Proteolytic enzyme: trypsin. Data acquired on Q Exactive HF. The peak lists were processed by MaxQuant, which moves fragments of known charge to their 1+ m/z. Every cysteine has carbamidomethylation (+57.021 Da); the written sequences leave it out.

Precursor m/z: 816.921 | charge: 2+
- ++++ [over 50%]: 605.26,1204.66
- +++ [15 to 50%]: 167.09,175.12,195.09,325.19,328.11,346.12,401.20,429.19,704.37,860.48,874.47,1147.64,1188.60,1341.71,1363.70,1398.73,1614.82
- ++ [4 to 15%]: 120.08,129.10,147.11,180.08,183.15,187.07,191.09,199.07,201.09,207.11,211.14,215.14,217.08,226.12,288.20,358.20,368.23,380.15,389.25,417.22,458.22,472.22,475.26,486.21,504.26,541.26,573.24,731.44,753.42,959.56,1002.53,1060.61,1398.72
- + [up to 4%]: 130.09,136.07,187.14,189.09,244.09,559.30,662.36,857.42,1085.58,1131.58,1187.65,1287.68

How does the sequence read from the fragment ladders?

The uncharged mass of the precursor at m/z 816.921 (2+) is 1631.827 Da.

The y series goes from the C-terminus, and its starting value is water plus a proton (19.018):
y1 175.12: +156.10 = R
y2 288.20: +113.08 = L/I
y3 389.25: +101.05 = T
y 731.44: +342.19 = maybe R + W; order not shown
y 860.48: +129.04 = E
y 959.56: +99.08 = V
y 1060.61: +101.05 = T
y 1147.64: +87.03 = S
y 1204.66: +57.02 = G
y 1341.71: +137.05 = H
y 1398.73: +57.02 = G
From the last y ion to the whole peptide (MH+): 234.10 = maybe A + Y, or F + S, or H + P; order not shown

b-ion series, N-terminus onward, starting at 1.007 (a proton):
b 429.19: +428.18 = an unread stretch
b 486.21: +57.02 = G
b 573.24: +87.03 = S

So far the sequence reads [234.10 Da]GHGSTVE[342.19 Da]TLR, with masses in place of the unread parts. L = Leu or Ile.

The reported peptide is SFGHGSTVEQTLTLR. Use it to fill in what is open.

234.10 Da is SF, whose residues add up to 234.100.
342.19 Da is QTL, whose residues add up to 342.190.
The whole peptide comes to 1631.827 Da, against 1631.827 measured.

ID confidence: 0.99
Assignments: 120.08: Imm-F; 175.12: y(1); 207.11: a(2); 288.20: y(2); 389.25: y(3); 401.20: a(4); 429.19: b(4); 458.22: a(5); 486.21: b(5); 573.24: b(6); 662.36: y(12)-H2O^2+; 731.44: y(6); 860.48: y(7); 959.56: y(8); 1060.61: y(9); 1147.64: y(10); 1204.66: y(11); 1341.71: y(12); 1398.73: y(13)